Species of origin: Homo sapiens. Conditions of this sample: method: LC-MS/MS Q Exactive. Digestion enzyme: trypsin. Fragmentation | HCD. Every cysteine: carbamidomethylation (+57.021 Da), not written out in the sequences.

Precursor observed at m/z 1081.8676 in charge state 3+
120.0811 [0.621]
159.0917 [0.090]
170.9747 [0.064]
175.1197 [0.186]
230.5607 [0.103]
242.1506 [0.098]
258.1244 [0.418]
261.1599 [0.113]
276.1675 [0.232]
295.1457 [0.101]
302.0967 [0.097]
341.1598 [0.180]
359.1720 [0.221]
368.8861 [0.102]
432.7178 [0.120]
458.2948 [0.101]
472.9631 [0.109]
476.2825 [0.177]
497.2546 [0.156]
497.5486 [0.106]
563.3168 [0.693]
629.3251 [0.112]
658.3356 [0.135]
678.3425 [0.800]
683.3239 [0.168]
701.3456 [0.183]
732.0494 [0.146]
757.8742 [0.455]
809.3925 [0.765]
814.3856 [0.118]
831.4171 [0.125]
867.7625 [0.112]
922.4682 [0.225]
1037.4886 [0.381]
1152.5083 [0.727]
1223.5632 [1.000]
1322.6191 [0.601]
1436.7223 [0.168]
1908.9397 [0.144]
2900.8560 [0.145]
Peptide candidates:
* AWTVGWCVELLQAFFLVADDIMDSSLTR [firm, 99%]
Mods: only the fixed ones
Molecular formula: C148H223N35O43S2
Matched intensity: 78%
Bonds covered: 14 of 27
Protein: Farnesyl pyrophosphate synthase (FDPS, P14324)
Taxon: Homo sapiens
Precursor neutral mass: 3242.581 Da
Order not shown by the fragments: A1-W2, V4-W6, C7-L16, S25-L26
Fragment matches:
- 120.0811: Imm-F
- 159.0917: Imm-W
- 175.1197: y1
- 242.1506: int LQ
- 258.1244: b2
- 261.1599: int FL
- 276.1675: y2
- 295.1457: int FF
- 302.0967: int ADD
- 341.1598: b3-H2O
- 359.1720: b3
- 476.2825: y4
- 497.2546: b5-H2O
- 563.3168: y5
- 678.3425: y6
- 683.3239: b6-H2O
- 701.3456: b6
- 809.3925: y7
- 922.4682: y8
- 1037.4886: y9
- 1152.5083: y10
- 1223.5632: y11
- 1322.6191: y12